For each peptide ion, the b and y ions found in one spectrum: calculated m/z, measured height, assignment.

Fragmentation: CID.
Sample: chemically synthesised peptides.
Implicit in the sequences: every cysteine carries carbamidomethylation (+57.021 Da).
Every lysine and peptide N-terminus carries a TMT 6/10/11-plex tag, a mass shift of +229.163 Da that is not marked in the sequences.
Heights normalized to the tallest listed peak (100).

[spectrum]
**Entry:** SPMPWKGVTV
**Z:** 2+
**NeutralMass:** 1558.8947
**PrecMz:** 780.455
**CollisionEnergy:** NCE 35
MZ               Intensity [%]    assignment
317.20           37               b1
318.20           3                y3
414.26           2                b2
508.31           20               y7^2
545.30           36               b3
573.83           2                y8^2
593.35           58               b6^2
621.86           40               b7^2
622.36           30               y9^2
642.35           2                b4
671.39           100              b8^2
721.92           51               b9^2
732.48           19               y5
828.43           7                b5
918.56           5                y6
1015.61          67               y7
1146.65          5                y8
1185.69          3                b6
1242.71          4                b7
1243.71          79               y9

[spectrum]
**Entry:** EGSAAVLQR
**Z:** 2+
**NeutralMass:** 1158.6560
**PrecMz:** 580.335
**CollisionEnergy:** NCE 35
MZ               Intensity [%]    assignment
175.12           12               y1
303.18           3                y2
359.21           22               b1
372.72           3                y7^2
416.26           11               y3
503.27           10               b3
515.33           9                y4
574.30           6                b4
586.37           5                y5
645.34           58               b5
657.40           8                y6
744.44           100              y7
801.46           51               y8
857.49           49               b7
985.55           33               b8

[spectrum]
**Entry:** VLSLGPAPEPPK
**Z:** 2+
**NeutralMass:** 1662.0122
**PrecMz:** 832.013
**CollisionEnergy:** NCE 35
MZ               Intensity [%]    assignment
329.24           9                b1
376.28           29               y1
442.32           13               b2
473.33           9                y2
511.30           5                y8^2
529.35           20               b3
570.38           100              y3
642.44           35               b4
667.90           2                y11^2
699.42           49               y4
796.48           35               y5
867.55           37               b7
964.57           35               y7
1021.59          46               y8
1093.65          80               b9
1134.67          10               y9
1190.70          2                b10
1221.70          13               y10
1334.79          11               y11

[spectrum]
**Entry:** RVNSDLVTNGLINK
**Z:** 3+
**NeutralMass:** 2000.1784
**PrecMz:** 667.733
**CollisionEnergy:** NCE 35
MZ               Intensity [%]    assignment
302.21           3                y3^2
343.71           1                b4^2
358.75           1                y4^2
376.28           18               y1
386.27           1                b1
401.22           35               b5^2
444.28           1                y6^2
457.77           8                b6^2
485.34           3                b2
490.32           72               y2
494.80           4                y7^2
507.30           24               b7^2
544.34           3                y8^2
557.82           12               b8^2
599.38           3                b3
603.40           65               y3
614.85           22               b9^2
643.36           54               b10^2
658.39           14               y10^2
686.41           24               b4
699.90           100              b11^2
701.91           3                y11^2
716.49           7                y4
756.44           80               b12^2
773.51           16               y5
801.44           4                b5
813.46           22               b13^2
887.55           11               y6
914.53           7                b6
988.60           9                y7
1013.59          11               b7
1087.67          1                y8
1114.64          3                b8
1200.75          5                y9
1228.68          3                b9
1285.71          1                b10
1398.79          4                b11

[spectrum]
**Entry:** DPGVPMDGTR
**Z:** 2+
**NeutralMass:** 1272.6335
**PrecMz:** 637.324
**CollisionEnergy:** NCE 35
MZ               Intensity [%]    assignment
333.19           71               y3
345.20           75               b1
442.25           1                b2
448.22           2                y4
499.27           6                b3
598.34           47               b4
676.31           19               y6
775.38           2                y7
826.43           4                b6
832.40           3                y8
929.45           100              y9
941.46           70               b7
998.48           2                b8
1099.53          3                b9